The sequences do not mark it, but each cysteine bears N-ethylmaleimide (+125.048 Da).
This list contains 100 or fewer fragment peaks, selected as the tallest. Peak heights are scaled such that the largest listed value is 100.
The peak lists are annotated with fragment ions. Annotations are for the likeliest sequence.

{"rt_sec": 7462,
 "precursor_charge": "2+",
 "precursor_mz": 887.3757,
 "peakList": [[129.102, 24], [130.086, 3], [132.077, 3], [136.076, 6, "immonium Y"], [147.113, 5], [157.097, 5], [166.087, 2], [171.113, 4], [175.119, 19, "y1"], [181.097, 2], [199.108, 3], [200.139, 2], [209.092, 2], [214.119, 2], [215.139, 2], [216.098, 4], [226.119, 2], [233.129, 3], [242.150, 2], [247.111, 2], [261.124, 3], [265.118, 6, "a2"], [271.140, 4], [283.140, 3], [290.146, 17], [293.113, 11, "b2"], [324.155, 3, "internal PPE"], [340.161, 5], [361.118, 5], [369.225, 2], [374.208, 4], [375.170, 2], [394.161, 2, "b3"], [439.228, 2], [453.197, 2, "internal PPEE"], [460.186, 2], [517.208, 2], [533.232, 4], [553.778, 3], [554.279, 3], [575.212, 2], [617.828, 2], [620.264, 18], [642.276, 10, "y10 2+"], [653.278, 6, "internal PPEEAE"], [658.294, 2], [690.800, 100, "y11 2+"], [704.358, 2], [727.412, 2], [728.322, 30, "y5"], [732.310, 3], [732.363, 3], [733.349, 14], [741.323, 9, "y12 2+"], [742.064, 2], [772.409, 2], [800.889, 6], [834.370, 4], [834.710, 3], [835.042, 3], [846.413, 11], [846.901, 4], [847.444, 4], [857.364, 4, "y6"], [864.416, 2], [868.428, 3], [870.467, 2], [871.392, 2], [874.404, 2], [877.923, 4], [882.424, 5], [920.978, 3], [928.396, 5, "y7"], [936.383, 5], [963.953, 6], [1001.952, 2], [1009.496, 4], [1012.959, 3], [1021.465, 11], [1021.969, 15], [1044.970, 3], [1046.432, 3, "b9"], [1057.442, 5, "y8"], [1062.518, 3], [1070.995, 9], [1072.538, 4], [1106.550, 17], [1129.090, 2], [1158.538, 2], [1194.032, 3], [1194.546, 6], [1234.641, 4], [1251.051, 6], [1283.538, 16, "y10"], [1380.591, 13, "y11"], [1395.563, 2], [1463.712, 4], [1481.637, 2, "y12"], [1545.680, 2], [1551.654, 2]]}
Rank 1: YETPPEEAEPPCMR - high, 99%
Modified residues: only the fixed ones | Calculated mass: 1772.7386 Da | Mass error: -1.0 ppm | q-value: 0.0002 | Taxon: Drosophila melanogaster | Neutral mass: 1772.737 Da

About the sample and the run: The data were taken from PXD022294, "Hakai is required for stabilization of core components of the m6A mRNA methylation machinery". The specimen is from Drosophila melanogaster. Sample conditions: strain: S2R+; material: cells; genotype: control knockdown (lacZ dsRNA). Digestion enzyme: trypsin. MS2 spectra: HCD, acquired on Q Exactive Plus.